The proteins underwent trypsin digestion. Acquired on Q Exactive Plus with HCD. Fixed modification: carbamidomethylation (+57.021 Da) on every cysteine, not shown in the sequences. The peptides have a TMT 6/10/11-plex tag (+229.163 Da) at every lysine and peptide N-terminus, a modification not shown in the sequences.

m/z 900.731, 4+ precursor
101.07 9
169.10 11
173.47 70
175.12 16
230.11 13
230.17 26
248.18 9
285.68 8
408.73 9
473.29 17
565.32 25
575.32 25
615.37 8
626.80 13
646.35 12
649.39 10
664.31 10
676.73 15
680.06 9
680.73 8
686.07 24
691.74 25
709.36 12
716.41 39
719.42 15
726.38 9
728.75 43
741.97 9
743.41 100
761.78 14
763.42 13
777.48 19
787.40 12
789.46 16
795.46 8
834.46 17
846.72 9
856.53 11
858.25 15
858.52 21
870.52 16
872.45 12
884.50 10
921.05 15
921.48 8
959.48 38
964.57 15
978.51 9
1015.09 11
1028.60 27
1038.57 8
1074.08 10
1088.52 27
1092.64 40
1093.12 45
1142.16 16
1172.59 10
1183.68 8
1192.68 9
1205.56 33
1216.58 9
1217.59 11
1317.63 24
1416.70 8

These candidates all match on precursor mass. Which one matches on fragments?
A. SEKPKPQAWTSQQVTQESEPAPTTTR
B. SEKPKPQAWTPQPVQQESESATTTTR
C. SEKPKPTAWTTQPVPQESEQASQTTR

Answer: A, SEKPKPQAWTSQQVTQESEPAPTTTR. Count the b and y ions that match: 22 for A, 5 for B and 1 for C.

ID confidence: confident, 99%
Peak labels: Imm-Q (101.07) | PA internal (169.10) | y1 (175.12) | TQ internal (230.11) | cleaved tag (230.17) | y5 (575.32) | y6 (646.35) | b12^3+ (686.07) | y7-17 (726.38) | b13^3+ (728.75) | b7^2+ (741.97) | y7 (743.41) | b14^3+ (761.78) | b8^2+ (777.48) | b15^3+ (795.46) | b9^2+ (870.52) | y8 (872.45) | b10^2+ (921.05) | y9 (959.48) | b11^2+ (964.57) | b12^2+ (1028.60) | y10 (1088.52) | b14^2+ (1142.16) | b15-18^2+ (1183.68) | b15^2+ (1192.68) | y11 (1216.58) | y11 iso1 (1217.59) | y12 (1317.63) | y13 (1416.70)